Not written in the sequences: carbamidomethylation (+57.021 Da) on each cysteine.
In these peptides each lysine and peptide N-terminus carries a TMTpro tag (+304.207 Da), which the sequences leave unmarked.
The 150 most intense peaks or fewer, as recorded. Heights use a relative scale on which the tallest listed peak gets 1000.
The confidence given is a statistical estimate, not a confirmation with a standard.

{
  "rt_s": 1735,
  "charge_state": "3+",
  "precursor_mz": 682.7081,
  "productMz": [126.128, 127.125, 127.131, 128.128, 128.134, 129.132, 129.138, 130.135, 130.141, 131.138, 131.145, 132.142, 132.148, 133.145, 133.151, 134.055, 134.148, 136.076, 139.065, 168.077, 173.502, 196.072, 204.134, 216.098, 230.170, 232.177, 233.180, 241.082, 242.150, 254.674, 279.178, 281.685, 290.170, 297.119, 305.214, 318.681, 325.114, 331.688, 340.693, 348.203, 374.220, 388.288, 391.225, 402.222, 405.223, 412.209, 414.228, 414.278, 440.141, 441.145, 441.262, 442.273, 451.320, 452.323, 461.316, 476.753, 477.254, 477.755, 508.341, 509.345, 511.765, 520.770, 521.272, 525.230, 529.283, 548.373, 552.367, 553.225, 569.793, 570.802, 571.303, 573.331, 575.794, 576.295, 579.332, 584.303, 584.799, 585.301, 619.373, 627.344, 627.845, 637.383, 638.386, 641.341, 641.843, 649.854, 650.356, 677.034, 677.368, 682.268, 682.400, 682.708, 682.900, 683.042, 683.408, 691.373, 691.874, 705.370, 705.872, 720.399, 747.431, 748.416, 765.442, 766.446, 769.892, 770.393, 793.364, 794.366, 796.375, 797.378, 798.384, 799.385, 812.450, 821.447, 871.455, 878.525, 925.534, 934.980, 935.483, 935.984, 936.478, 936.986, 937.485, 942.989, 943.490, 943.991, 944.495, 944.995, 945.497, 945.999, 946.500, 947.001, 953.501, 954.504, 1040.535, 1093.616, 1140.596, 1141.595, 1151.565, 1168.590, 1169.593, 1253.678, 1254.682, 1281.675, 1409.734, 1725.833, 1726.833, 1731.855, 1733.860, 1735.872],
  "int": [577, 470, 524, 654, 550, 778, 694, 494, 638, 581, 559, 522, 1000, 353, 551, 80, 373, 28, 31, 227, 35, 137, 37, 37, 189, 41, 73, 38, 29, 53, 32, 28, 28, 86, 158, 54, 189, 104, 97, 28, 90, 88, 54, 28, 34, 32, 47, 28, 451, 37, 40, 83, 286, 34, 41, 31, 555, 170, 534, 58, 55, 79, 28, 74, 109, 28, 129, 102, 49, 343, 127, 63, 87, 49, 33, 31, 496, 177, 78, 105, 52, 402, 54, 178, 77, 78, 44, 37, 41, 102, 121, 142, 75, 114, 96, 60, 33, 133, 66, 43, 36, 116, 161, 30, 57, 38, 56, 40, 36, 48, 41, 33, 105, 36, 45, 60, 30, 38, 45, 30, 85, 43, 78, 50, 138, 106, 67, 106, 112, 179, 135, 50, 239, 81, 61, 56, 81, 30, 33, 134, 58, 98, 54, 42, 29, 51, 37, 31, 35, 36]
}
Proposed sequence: REFTDSQLQEGK - very strong
Modifications: only the fixed ones
Formula: C76[13C]14H146N20[15N]4O29
Theoretical neutral mass: 2045.1039 Da
Error: -0.7 ppm
Backbone bonds with an ion: 8 of 11
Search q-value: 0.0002
From protein: Transgelin (Tagln, P31232)
Position in protein: 161-172
Organism: Rattus norvegicus
Neutral mass: 2045.102 Da
Order not shown by the fragments: E2-D5
Interpreted peaks: y1 at 451.320 | y2 at 508.341 | y2(2+) at 254.674 | y3 at 637.383 | y4 at 765.442 | y5 at 878.525 | y7 at 1093.616 | b1 at 461.316 | b5 at 953.501 | b5(2+) at 477.254 | b6 at 1040.535 | b6(2+) at 520.770 | b7 at 1168.590 | b7(2+) at 584.799 | b8 at 1281.675 | b8(2+) at 641.341 | b9 at 1409.734 | b9(2+) at 705.370 | b10(2+) at 769.892 | y3-H2O at 619.373 | y4-H2O at 747.431 | y4-NH3 at 748.416 | y4-H2O(2+) at 374.220 | b2-NH3 at 573.331 | b3-NH3 at 720.399 | b4-NH3 at 821.447 | b5-NH3 at 936.478 | b6-H2O(2+) at 511.765 | b7-NH3 at 1151.565 | b7-H2O(2+) at 575.794 | a7 at 1140.596 | a8 at 1253.678 | prec-NH3(3+) at 677.034 | prec(3+) at 682.708 | int. SQ at 216.098 | int. QL at 242.150 | whole tag at 305.214 | reporter at 126.128 | reporter at 127.125 | reporter at 127.131 | reporter at 128.128 | reporter at 128.134 | reporter at 129.132 | reporter at 129.138 | reporter at 130.135 | reporter at 130.141 | reporter at 131.138 | reporter at 131.145 | reporter at 132.142 | reporter at 132.148 | reporter at 133.145 | reporter at 133.151 | reporter at 134.148 | y1 M+1 at 452.323 | b5(2+) M+1 at 477.755 | y2 M+1 at 509.345 | b6(2+) M+1 at 521.272 | b7-H2O(2+) M+1 at 576.295 | b7(2+) M+1 at 585.301 | y3 M+1 at 638.386 | b8(2+) M+1 at 641.843 | prec-NH3(3+) M+1 at 677.368 | prec(3+) M+1 at 683.042 | b9(2+) M+1 at 705.872 | y4 M+1 at 766.446 | b10(2+) M+1 at 770.393 | b5-NH3 M+1 at 937.485 | b5 M+1 at 954.504 | a7 M+1 at 1141.595 | b7 M+1 at 1169.593 | a8 M+1 at 1254.682

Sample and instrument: Sampled organism(s): Rattus norvegicus. Sample conditions: material: whole brain. Enzyme used for proteolysis: trypsin. The mass spectrometer used was Orbitrap Fusion, with HCD as the fragmentation method.